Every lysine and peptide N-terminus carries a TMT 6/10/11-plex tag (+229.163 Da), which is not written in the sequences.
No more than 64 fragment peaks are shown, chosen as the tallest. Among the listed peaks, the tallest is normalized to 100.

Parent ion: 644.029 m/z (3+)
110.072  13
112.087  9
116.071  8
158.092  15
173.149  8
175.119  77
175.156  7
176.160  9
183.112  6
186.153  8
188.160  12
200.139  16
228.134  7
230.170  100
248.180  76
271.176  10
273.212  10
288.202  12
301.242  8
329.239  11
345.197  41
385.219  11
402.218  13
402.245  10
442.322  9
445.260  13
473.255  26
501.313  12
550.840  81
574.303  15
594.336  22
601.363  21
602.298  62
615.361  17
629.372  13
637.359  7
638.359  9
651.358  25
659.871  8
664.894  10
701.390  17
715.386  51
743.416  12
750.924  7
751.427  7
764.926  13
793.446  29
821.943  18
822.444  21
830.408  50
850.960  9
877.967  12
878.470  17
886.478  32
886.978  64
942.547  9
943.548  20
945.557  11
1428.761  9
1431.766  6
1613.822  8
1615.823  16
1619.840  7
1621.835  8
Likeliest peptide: DGAEIDKNQVNIR (high)
Calculated mass: 1929.0685 Da | Matched intensity: 62% | Cleavages seen: 12 of 12
Ion assignments:
* 175.119 = y_1
* 288.202 = y_2
* 402.245 = y_3
* 501.313 = y_4
* 629.372 = y_5
* 743.416 = y_6
* 550.840 = y_7^2+
* 664.894 = y_9^2+
* 793.446 = y_12^2+
* 345.197 = b_1
* 402.218 = b_2
* 473.255 = b_3
* 602.298 = b_4
* 715.386 = b_5
* 830.408 = b_6
* 594.336 = b_7^2+
* 651.358 = b_8^2+
* 764.926 = b_10^2+
* 821.943 = b_11^2+
* 158.092 = y_1-17
* 271.176 = y_2-17
* 385.219 = y_3-17
* 445.260 = a_3
* 574.303 = a_4
* 638.359 = precursor-17^3+
* 200.139 = int. QV-28
* 228.134 = int. QV
* 112.087 = imm(R-17)
* 230.170 = tag ion
* 822.444 = b_11^2+ iso1

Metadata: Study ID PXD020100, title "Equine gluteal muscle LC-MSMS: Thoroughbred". The analysed material came from Equus caballus. Sample conditions: strain: Thoroughbred; material: gluteus medius muscle; mixed groups: 5 RER-susceptible and 5 control horses in one TMT11 multiplex. Proteins were cut into peptides with trypsin. The mass spectrometer was Q Exactive HF.